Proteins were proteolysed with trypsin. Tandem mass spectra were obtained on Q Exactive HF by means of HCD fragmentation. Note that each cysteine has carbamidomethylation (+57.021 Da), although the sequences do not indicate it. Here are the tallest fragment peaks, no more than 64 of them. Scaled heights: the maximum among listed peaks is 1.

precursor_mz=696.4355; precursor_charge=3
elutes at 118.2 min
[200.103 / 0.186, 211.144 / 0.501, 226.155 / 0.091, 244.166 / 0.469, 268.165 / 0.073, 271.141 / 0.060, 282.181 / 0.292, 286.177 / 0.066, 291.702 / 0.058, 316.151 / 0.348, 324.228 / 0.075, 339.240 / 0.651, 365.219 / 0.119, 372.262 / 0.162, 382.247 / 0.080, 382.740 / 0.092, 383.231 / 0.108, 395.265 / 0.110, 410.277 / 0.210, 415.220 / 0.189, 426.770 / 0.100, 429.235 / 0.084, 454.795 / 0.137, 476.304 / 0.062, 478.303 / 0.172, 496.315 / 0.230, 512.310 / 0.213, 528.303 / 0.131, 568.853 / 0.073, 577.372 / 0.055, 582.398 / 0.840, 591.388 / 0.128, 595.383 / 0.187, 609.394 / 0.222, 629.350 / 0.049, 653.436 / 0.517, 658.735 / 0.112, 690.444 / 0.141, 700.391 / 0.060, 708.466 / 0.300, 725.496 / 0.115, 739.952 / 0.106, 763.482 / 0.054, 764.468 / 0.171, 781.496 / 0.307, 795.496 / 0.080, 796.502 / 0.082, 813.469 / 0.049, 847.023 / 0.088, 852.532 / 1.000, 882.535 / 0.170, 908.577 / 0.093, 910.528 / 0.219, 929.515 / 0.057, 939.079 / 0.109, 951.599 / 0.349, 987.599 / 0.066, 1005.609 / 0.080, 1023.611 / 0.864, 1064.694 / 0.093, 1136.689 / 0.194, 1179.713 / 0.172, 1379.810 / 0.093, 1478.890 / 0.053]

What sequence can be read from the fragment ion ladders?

The precursor, m/z 696.4355 with charge state 3+, has neutral mass 2086.285 Da.

y series from the C-terminal end, starting value H2O + H+ (19.018):
y2 244.166: +225.148 = a gap that could be K + P
y3 372.262: +128.096 = K
y5 582.398: +210.136 = a gap that could be L/I + P
y6 653.436: +71.038 = A
y7 781.496: +128.060 = Q
y8 852.532: +71.036 = A
y9 951.599: +99.067 = V
y10 1064.694: +113.095 = L/I
y11 1179.713: +115.019 = D
y13 1478.890: +299.177 = a gap that could be L/I + W
From the end of the y ladder to the whole peptide (MH+): 608.40 = a gap (residues unknown)

Beginning at a proton (1.007), read the b ions from the N-terminus:
b2 211.144: +210.137 = a gap that could be L/I + P
b3 324.228: +113.084 = L/I
b4 395.265: +71.037 = A
b5 496.315: +101.050 = T
b6 609.394: +113.079 = L/I
b7 708.466: +99.072 = V
b(n) 908.577: +200.111 = a gap that could be L/I + S, or T + V
b(n) 1023.611: +115.034 = D
b(n) 1136.689: +113.078 = L/I

Result: (210.137 Da)LATLV(200.111 Da)DLVAQA(210.136 Da)K(225.148 Da), incomplete where a mass is shown. Leu and Ile weigh the same, so both are written L.

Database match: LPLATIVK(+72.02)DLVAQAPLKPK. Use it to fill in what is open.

- LP: calculated 210.137, observed 210.137
- K(+72.02): calculated 200.116, observed 200.111
- PL: calculated 210.137, observed 210.136
- PK: calculated 225.148, observed 225.148
Calculated mass 2086.277 Da; observed 2086.285 Da.

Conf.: very likely, 85%
Peak labels: {"AQ internal": 200.103, "b2": 211.144, "y2-H2O": 226.155, "y2": 244.166, "LAT-H2O internal": 268.165, "AQA internal": 271.141, "PLA internal": 282.181, "LAT internal": 286.177, "y5^2": 291.702, "K(+72.02)D internal": 316.151, "b3": 324.228, "PLK internal": 339.240, "y3": 372.262, "y7-NH3^2": 382.740, "PLAT internal": 383.231, "b4": 395.265, "APLK internal": 410.277, "VK(+72.02)D internal": 415.220, "y8^2": 426.770, "K(+72.02)DL internal": 429.235, "b8^2": 454.795, "y9^2": 476.304, "b5-H2O": 478.303, "b5": 496.315, "b9^2": 512.310, "IVK(+72.02)D internal": 528.303, "b10^2": 568.853, "y5": 582.398, "b6-H2O": 591.388, "PLATIV internal": 595.383, "b6": 609.394, "y6": 653.436, "y18^3": 658.735, "b7": 708.466, "y13^2": 739.952, "y7-NH3": 764.468, "y7": 781.496, "y14^2": 796.502, "y15^2": 847.023, "y8": 852.532, "y16^2": 882.535, "b8": 908.577, "y17^2": 939.079, "y9": 951.599, "y18^2": 987.599, "b9-H2O": 1005.609, "b9": 1023.611, "y10": 1064.694, "b10": 1136.689, "y11": 1179.713, "y13": 1478.890}